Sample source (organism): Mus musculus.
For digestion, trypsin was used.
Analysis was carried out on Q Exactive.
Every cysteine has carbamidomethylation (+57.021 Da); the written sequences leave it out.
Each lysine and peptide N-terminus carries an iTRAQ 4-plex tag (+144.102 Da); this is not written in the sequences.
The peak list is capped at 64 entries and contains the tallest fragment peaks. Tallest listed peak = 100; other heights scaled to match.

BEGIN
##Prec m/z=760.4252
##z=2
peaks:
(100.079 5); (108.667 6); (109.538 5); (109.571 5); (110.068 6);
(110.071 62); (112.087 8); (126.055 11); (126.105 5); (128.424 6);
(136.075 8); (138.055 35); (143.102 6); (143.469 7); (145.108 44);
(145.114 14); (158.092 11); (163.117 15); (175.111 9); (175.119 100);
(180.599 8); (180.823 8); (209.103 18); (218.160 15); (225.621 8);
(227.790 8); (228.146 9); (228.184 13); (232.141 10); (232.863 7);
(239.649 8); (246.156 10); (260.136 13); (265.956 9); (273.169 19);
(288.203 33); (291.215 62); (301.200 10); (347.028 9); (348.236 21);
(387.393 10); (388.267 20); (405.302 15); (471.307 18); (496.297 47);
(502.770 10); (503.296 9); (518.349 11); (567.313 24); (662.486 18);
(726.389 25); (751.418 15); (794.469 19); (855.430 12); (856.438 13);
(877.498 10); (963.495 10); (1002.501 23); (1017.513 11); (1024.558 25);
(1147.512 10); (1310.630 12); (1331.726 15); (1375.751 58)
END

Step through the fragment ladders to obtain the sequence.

Given a precursor m/z of 760.4252 and a charge of 2+, the neutral mass equals 1518.836 Da.

With water plus a proton (19.018) as the starting point, the y ladder from the C-terminus reads:
y1 175.119: +156.101 = R
y2 288.203: +113.084 = L/I
y4 496.297: +208.094 = maybe A + H; order not shown
y6 726.389: +230.092 = maybe E + T, or M + V; order not shown
y7 855.430: +129.041 = E
y8 1002.501: +147.071 = F
From: last y ion; to: whole peptide (MH+); difference: 517.34 = maybe K(+144.10) + T, after taking off the terminal +144.10; order not shown

From the N-terminus, the b series, with one proton (1.007) as its origin:
b1 246.156: +245.149 = T with the terminal +144.10
b2 518.349: +272.193 = K(+144.10)
b4 794.469: +276.120 = maybe E + F; order not shown
b6 1024.558: +230.089 = maybe E + T, or M + V; order not shown

Together the steps give TKFE<gap 230.089><gap 208.094>LR, with each open stretch written as its mass. Each L may be isoleucine.

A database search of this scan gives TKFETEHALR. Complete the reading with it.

Gap 230.089 -> TE (230.090)
Gap 208.094 -> HA (208.096)
Its calculated mass is 1518.840 Da, and the precursor gives 1518.836.

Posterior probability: 99%
Peak assignments: 110.07 immonium H, 112.09 immonium R-NH3, 145.11 cleaved tag, 158.09 y1-NH3+, 175.12 y1+, 218.16 a1+, 246.16 b1+, 288.20 y2+, 496.30 y4+, 518.35 b2+, 726.39 y6+, 751.42 precursor-H2O++, 794.47 b4+, 855.43 y7+, 856.44 y7+ 13C, 877.50 b5-H2O+, 1002.50 y8+, 1024.56 b6+